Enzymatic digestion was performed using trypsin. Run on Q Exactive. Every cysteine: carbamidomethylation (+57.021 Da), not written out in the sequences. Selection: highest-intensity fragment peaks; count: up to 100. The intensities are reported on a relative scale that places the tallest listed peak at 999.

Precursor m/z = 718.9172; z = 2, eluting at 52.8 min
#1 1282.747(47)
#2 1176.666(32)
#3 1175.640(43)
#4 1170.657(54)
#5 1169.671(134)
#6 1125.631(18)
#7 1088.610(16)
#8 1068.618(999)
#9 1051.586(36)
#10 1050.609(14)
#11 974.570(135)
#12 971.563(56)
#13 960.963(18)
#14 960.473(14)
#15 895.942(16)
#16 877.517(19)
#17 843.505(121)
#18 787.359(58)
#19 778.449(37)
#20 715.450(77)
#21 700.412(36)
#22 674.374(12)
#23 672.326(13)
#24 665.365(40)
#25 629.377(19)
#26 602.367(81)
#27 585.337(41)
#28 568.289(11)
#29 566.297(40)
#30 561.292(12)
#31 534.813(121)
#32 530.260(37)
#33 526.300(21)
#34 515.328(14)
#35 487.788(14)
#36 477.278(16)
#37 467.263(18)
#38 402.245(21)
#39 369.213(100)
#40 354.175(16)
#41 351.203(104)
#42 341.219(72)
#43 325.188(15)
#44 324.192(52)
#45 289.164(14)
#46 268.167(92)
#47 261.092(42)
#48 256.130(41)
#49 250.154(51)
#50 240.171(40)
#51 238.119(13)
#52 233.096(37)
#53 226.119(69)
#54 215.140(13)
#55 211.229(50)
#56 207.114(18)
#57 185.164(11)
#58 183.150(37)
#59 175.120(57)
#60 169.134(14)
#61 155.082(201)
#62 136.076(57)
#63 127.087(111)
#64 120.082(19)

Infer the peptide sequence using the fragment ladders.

The precursor at m/z 718.9172 with charge 2+ has a neutral mass of 1435.820 Da.

y ladder as read from the C-terminus, with water plus a proton (19.018) as the base:
y1 175.120: +156.102 = R
y2 289.164: +114.044 = N
y3 402.245: +113.081 = L/I
y4 515.328: +113.083 = L/I
y5 602.367: +87.039 = S
y6 715.450: +113.083 = L/I
y7 843.505: +128.055 = Q
y8 971.563: +128.058 = Q
y9 1068.618: +97.055 = P
y10 1169.671: +101.053 = T
y11 1282.747: +113.076 = L/I
Mass difference, last y ion to MH+: 154.08 = possibly G + P (order not shown)

Reading the b ions from the N-terminus, with a proton (1.007) as the start:
b2 155.082: +154.075 = possibly G + P (order not shown)
b3 268.167: +113.085 = L/I
b4 369.213: +101.046 = T

The steps fix (154.075 Da)LTPQQLSLLNR, where a mass stands for residues that they leave open. I and L are not distinguished.

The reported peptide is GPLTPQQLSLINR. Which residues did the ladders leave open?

- GP: calculated 154.074, observed 154.075
Peptide mass: 1435.815 Da (calculated).

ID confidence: very high, 99%
Peak assignments: 127.087 [a2], 155.082 [b2], 175.120 [y1], 215.140 [internal LT], 226.119 [internal PQ], 240.171 [a3], 250.154 [b3-H2O], 268.167 [b3], 289.164 [y2], 341.219 [a4], 351.203 [b4-H2O], 354.175 [internal PQQ], 369.213 [b4], 402.245 [y3], 467.263 [internal PQQL], 477.278 [y8-H2O++], 515.328 [y4], 526.300 [y9-NH3++], 534.813 [y9++], 585.337 [y10++], 602.367 [y5], 665.365 [internal PLTPQQ], 715.450 [y6], 843.505 [y7], 971.563 [y8], 1050.609 [y9-H2O], 1051.586 [y9-NH3], 1068.618 [y9], 1169.671 [y10], 1282.747 [y11]